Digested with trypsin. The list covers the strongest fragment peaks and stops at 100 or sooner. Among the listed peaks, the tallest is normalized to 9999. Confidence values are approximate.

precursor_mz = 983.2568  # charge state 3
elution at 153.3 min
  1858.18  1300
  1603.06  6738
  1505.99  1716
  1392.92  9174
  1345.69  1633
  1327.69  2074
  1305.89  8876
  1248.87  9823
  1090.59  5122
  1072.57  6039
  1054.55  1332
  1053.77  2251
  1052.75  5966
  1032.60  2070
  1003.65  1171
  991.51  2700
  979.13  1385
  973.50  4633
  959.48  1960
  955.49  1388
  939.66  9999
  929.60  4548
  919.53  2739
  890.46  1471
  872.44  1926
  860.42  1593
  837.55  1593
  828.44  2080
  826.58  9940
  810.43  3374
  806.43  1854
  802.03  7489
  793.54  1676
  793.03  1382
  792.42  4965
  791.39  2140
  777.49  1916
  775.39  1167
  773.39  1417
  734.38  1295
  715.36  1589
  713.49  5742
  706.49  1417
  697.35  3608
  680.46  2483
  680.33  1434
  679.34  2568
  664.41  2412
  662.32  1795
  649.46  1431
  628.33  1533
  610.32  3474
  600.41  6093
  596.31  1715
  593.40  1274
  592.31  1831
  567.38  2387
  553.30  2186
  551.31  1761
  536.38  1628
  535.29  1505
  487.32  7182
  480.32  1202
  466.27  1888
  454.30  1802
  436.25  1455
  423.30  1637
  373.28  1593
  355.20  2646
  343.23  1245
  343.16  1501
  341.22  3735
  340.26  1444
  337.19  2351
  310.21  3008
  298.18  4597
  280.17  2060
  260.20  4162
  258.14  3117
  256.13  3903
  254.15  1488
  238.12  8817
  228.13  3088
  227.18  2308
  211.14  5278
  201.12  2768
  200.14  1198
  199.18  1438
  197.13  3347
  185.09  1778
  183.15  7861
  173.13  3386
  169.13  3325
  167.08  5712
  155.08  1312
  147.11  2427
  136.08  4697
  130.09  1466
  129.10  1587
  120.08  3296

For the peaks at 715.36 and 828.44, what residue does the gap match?
The interval measures 113.08 and matches leucine or isoleucine (L/I), residue mass 113.08.

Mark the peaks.
ion	m/z
y(1)-H2O	129.10
y(1)-NH3	130.09
Y immonium	136.08
y(1)	147.11
internal GP	155.08
internal PS-H2O	167.08
internal VP-CO	169.13
a(2)	173.13
internal PL-CO	183.15
internal PS	185.09
internal VP	197.13
internal LI-CO	199.18
internal LN-CO	200.14
b(2)	201.12
internal PL	211.14
internal LI	227.18
internal LN	228.13
internal PSA-H2O	238.12
internal GPV	254.15
internal PSA	256.13
b(3)	258.14
y(2)	260.20
internal PLS-H2O	280.17
internal PLS	298.18
internal PVL	310.21
internal LIL	340.26
internal ILN	341.22
internal GLGD	343.16
internal VPSA	355.20
y(3)	373.28
internal PVLI	423.30
internal LILN	454.30
internal PSAPL	466.27
y(4)	487.32
internal PVLIL	536.38
internal PSAPLS	553.30
b(7)-H2O	596.31
y(5)	600.41
internal PVLILI	649.46
b(8)-H2O	697.35
y(6)	713.49
b(8)	715.36
y(15)-H2O++	793.03
y(15)++	802.03
b(9)-H2O	810.43
y(7)	826.58
b(9)	828.44
y(16)++	837.55
y(18)++	929.60
y(8)	939.66
b(10)-H2O	973.50
y(19)++	979.13
b(10)	991.51
y(9)	1052.75
b(11)-H2O	1072.57
b(11)	1090.59
y(11)	1248.87
y(12)	1305.89
b(14)-H2O	1327.69
b(14)	1345.69
y(13)	1392.92
y(14)	1505.99
y(15)	1603.06
y(18)	1858.18

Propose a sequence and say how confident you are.
SIGLGDATLYVPSAPLSGPVLILILNILK
ID confidence: very strong
Other candidates: none in contention

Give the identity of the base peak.
The m/z 939.66 peak is y(8), meaning the last 8 residues (ILILNILK), charge 1+.